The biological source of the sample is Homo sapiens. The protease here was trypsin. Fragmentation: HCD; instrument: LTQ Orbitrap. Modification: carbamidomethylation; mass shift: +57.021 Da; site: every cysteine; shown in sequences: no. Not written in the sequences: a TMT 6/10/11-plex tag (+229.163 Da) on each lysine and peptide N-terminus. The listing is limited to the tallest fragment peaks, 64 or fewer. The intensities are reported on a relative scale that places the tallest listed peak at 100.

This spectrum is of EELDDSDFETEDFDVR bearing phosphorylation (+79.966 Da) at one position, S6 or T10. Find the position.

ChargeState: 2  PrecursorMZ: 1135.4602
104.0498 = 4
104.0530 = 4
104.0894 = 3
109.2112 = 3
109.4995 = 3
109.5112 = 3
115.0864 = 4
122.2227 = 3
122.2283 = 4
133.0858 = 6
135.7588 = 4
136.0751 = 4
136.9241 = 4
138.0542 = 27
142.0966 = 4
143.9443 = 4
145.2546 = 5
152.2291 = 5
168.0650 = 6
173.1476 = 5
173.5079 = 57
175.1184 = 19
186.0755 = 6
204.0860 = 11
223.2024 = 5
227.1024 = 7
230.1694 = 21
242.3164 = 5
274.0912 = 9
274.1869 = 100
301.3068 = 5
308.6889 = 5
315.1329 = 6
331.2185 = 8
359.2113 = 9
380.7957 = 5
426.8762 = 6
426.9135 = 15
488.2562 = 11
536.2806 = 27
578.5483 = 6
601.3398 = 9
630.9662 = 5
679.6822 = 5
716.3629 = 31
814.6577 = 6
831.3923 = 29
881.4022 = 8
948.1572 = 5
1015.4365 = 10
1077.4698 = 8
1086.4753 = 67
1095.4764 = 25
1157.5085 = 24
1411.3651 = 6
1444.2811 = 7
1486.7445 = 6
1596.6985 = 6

EELDDS(ph)DFETEDFDVR, with S6 as the site. When tested against y(7) at 881.4022 and y(9) at 1157.5085, the placement at S6 holds and the placement at T10 does not.

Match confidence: 99%
What each peak is: y(1) 175.1184, y(2) 274.1869, y(4) 536.2806, y(7) 881.4022, y(9) 1157.5085, b(1) 359.2113, b(2) 488.2562, b(3) 601.3398, b(4) 716.3629, b(5) 831.3923, b(7)-H3PO4 1015.4365, a(1) 331.2185, parent-H3PO4²⁺ 1086.4753, intact tag 230.1694